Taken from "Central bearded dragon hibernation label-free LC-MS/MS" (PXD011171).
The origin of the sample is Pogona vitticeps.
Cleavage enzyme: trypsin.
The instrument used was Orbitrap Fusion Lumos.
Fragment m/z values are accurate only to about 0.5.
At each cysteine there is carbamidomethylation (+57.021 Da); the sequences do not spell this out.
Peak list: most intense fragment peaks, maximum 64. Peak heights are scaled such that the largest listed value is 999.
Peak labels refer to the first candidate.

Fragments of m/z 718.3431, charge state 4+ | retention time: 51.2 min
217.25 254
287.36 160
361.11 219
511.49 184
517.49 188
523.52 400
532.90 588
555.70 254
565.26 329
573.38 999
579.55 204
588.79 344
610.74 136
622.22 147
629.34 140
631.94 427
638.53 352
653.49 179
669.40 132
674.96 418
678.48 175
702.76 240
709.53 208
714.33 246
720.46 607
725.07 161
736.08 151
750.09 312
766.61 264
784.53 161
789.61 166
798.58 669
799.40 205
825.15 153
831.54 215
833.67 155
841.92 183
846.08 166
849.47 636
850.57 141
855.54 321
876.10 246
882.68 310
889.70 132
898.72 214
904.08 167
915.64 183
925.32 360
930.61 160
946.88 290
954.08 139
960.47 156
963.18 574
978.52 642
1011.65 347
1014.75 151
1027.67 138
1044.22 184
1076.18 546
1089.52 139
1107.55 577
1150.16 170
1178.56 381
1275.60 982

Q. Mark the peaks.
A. 573.38 is y(5) | 287.36 is y(5)++ | 720.46 is y(6) +F | 849.47 is y(7) +E | 978.52 is y(8) +E | 1107.55 is y(9) +E | 1178.56 is y(10) +A | 1275.60 is y(11) +P | 638.53 is y(11)++ | 925.32 is y(23)+++ | 725.07 is b(12)++ | 798.58 is b(13)++ +F | 532.90 is b(13)+++ | 565.26 is b(14)+++ +P | 882.68 is b(15)++ +A | 588.79 is b(15)+++ | 946.88 is b(16)++ +E | 631.94 is b(16)+++ | 1011.65 is b(17)++ +E | 674.96 is b(17)+++ | 1076.18 is b(18)++ +E | 960.47 is y(8)-H2O | 1089.52 is y(9)-H2O | 789.61 is b(13)-H2O++ | 217.25 is a(2) | 850.57 is y(7) 13C

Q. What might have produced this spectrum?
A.
1) PFGNTHNKYKM(ox)NFPAEEEFPDLTK (98%)

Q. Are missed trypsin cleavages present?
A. 2, on the C-terminal side of K8 and K10.